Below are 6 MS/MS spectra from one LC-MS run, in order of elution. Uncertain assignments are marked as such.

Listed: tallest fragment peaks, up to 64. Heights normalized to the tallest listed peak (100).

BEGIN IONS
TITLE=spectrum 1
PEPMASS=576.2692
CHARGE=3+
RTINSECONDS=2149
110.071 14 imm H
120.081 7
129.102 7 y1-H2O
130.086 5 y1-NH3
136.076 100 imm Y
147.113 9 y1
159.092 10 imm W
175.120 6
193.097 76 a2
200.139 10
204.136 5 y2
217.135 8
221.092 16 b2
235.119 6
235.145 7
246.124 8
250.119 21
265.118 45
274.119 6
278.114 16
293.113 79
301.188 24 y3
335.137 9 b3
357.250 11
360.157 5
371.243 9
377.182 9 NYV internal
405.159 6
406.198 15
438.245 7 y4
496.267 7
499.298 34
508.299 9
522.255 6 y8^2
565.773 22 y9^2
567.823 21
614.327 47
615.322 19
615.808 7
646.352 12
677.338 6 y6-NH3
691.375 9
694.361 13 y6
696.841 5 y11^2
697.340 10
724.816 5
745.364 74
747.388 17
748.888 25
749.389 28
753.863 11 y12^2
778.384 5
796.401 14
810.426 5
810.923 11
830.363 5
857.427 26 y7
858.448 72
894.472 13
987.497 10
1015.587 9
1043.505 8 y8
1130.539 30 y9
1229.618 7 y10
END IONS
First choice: GYNYVSWYQQHPGK (confidence 99%)
Bond coverage: 11 of 13

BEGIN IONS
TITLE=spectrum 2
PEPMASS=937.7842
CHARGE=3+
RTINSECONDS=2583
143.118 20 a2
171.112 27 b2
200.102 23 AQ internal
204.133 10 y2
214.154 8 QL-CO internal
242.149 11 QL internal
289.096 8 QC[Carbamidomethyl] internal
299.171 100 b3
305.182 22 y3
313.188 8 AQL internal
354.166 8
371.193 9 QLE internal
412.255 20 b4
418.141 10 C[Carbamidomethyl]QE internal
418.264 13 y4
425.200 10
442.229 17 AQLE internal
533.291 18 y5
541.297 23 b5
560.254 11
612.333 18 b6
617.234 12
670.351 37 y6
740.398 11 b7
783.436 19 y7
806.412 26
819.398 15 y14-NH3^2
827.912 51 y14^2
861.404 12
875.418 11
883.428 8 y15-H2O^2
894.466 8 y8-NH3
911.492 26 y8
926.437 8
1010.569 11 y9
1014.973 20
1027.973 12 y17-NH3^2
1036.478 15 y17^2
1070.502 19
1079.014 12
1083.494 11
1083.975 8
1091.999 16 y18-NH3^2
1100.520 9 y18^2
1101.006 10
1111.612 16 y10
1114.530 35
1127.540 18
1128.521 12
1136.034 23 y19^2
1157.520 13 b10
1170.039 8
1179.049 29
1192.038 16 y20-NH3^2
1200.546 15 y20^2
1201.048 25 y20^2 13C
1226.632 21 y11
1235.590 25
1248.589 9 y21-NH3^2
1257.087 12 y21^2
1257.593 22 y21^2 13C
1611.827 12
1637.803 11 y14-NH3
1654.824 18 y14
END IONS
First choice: VAQLEAQC[Carbamidomethyl]QEPC[Carbamidomethyl]K[Carbamyl]DTVQIHDITGK (confidence 85%)
Bond coverage: 17 of 23 | Protein match: Fibrinogen gamma chain (FGG, P02679)

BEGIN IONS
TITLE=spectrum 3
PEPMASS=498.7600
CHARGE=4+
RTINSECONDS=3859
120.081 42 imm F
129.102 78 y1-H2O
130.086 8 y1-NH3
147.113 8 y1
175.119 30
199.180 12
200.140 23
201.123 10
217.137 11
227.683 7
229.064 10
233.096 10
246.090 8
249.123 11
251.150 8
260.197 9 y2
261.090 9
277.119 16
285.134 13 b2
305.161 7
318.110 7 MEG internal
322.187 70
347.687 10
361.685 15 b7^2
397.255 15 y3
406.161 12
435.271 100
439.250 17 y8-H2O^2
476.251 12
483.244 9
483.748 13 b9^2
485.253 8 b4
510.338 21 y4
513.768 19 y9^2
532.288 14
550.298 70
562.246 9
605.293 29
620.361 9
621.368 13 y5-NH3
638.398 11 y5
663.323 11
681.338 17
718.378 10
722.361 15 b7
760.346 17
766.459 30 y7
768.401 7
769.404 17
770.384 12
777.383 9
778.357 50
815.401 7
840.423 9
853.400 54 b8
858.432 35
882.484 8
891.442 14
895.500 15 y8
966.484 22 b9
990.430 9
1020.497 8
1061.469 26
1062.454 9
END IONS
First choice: FHISPT[Dehydrated]GMIMEGAQLHIK (confidence 80%); or FHIS[Dehydrated]PTGMIMEGAQLHIK (confidence 5%)
Localization is not certain.
Protein match: Platelet endothelial cell adhesion molecule (PECAM1, P16284)

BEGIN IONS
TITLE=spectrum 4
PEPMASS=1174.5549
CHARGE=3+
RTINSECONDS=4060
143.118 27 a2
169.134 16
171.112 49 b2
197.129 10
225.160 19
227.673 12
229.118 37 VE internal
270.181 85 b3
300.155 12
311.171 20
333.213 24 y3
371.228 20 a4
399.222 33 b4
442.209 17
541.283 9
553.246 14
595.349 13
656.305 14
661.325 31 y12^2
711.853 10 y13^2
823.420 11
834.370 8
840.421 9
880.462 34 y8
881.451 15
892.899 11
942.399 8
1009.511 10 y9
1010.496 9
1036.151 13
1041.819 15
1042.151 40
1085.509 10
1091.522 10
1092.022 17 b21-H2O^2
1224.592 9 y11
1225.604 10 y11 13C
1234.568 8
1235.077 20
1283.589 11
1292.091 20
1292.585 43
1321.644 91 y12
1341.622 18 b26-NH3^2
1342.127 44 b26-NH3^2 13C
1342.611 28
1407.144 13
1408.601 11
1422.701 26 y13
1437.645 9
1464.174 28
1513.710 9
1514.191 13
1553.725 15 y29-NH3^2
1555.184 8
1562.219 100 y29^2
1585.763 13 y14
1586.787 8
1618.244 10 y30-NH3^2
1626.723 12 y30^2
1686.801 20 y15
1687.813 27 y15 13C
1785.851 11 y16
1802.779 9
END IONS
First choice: GLVEP[Oxidation]VNVVDNGDGTH[Oxidation]TVTYTPSQEGPYMVSVK (confidence 40%)

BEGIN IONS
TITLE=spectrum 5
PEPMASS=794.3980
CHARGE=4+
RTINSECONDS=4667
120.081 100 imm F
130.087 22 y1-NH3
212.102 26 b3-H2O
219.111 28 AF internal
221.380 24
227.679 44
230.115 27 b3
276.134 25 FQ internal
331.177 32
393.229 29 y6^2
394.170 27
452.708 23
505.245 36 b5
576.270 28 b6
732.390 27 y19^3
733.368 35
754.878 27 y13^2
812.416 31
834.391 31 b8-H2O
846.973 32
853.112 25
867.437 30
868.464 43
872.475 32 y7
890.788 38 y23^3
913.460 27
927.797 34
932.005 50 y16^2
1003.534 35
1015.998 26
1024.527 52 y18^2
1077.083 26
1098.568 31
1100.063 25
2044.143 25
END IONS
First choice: AGTFQAFEQFGQQLLAHGHYASPEIK[Carbamyl]QK (confidence 30%); or AGTFQAFEQFGQQLLAHGHYASPEIKQK[Carbamyl] (confidence 5%)
Localization is not certain.

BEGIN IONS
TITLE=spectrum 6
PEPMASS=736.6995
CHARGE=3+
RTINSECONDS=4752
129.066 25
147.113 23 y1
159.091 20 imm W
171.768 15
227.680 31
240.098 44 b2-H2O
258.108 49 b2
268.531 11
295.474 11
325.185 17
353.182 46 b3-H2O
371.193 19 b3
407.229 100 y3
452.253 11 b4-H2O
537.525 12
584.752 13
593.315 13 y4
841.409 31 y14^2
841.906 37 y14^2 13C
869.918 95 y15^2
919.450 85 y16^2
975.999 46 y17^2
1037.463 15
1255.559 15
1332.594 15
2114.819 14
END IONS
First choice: EQIVGPLESPVEDSLWPYK with a sodium ion in place of a proton (+21.982 Da); the site is not settled (confidence 40%)

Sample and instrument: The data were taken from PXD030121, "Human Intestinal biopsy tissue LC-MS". Species of origin: Homo sapiens. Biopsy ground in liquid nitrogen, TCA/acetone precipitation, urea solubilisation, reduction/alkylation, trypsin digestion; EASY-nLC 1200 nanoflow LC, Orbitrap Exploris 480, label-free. Sample details: material: colon biopsy tissue; clinical group: severe ulcerative colitis; treatment: none (no infliximab history). Enzymatic digestion was performed using trypsin. The fragmentation method was HCD, and the measurements were made on Orbitrap Exploris 480.